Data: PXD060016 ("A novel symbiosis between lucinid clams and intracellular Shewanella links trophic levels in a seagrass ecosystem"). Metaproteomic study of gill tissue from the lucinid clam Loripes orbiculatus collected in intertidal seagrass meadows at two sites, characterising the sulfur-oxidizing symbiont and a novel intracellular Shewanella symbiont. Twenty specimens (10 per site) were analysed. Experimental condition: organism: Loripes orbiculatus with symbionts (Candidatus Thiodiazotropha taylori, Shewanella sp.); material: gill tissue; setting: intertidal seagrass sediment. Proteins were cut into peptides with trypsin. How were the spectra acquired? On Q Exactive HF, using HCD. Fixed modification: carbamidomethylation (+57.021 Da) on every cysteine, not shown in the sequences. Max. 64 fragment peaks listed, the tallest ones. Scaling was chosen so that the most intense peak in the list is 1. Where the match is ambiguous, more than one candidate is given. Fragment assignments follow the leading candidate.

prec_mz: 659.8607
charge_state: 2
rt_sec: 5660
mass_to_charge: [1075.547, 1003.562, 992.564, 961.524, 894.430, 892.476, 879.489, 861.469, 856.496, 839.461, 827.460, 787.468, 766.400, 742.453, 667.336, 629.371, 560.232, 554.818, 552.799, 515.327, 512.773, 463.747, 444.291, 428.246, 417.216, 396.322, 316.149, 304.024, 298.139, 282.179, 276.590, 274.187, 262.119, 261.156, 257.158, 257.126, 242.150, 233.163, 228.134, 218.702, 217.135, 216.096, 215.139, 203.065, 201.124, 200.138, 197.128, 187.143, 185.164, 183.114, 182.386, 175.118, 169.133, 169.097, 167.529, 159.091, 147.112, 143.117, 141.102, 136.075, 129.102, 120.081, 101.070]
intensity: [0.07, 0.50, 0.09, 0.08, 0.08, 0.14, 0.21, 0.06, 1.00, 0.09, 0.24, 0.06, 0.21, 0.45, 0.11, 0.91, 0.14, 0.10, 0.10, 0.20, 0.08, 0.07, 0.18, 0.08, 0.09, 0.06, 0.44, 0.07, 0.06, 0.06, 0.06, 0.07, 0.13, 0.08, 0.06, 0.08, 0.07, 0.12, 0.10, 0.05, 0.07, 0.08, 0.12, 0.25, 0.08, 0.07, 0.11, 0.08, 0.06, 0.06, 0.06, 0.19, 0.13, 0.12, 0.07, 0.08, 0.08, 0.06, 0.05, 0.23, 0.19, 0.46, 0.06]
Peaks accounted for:
  175.118 y(1) +R
  274.187 y(2) +V
  444.291 y(4) +GI
  515.327 y(5) +A
  629.371 y(6) +N
  742.453 y(7) +I
  856.496 y(8) +N
  1003.562 y(9) +F
  203.065 b(2) +SD
  316.149 b(3) +L
  257.158 y(2)-17
  298.139 b(3)-18
  560.232 b(5)-17
  200.138 internal NI-28
  228.134 internal NI
  233.163 internal LF-28
  242.150 internal AGI
  261.156 internal LF
  262.119 internal FN
  120.081 imm F
Possible identities:
- SDLFNINAGIVR (prob. 99%)
Chemical formula: C58H95N17O18
Calculated mass: 1317.7041 Da
Error: +2.1 ppm
Precursor neutral mass: 1317.707 Da